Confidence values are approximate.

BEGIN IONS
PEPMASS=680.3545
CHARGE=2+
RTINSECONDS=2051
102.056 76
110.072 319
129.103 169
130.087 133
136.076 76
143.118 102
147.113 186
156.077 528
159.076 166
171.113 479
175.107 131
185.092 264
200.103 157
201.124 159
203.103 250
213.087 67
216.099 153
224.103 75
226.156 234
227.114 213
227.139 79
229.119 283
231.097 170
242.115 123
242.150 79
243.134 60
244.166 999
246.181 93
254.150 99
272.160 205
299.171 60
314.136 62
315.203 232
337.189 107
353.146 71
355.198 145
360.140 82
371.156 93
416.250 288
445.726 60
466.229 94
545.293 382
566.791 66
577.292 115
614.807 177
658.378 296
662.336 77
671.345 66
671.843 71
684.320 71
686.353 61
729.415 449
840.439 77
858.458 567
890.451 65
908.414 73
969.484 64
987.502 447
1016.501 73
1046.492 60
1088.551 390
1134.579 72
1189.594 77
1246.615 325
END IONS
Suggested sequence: IGTTEEAIETAPK (almost certain)
Elemental formula: C58H98N14O23 | Calculated mass: 1358.6929 Da | Precursor error: +1.1 ppm | Matched intensity: 70% | Bonds covered: 12 of 12
What each peak is: {"immonium E": 102.06, "y1-H2O": 129.10, "y1-NH3": 130.09, "a2": 143.12, "y1": 147.11, "int(GT)": 159.08, "b2": 171.11, "int(TT-CO)": 175.11, "int(TT-H2O)": 185.09, "int(TT)": 203.10, "int(TE-H2O)": 213.09, "y2-H2O": 226.16, "y2-NH3": 227.14, "int(TE)": 231.10, "int(IE)": 243.13, "y2": 244.17, "b3-H2O": 254.15, "b3": 272.16, "y3": 315.20, "b4-H2O": 355.20, "int(TEE)": 360.14, "y4": 416.25, "y5": 545.29, "y12-H2O++": 614.81, "y6": 658.38, "precursor-H2O++": 671.35, "precursor-NH3++": 671.84, "b7-H2O": 684.32, "y7": 729.42, "y8-H2O": 840.44, "y8": 858.46, "y9-H2O": 969.48, "y9": 987.50, "y10": 1088.55, "y11": 1189.59, "y12": 1246.62}

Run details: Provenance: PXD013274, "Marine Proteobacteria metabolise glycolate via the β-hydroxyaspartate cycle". The origin of the sample is Paracoccus denitrificans PD1222. Conditions of this sample: strain: PD1222; material: cells; time: mid-exponential phase; extract: SDS lysate, tryptic peptides (SP3). The sample was digested using trypsin. The instrument in this experiment was Q Exactive.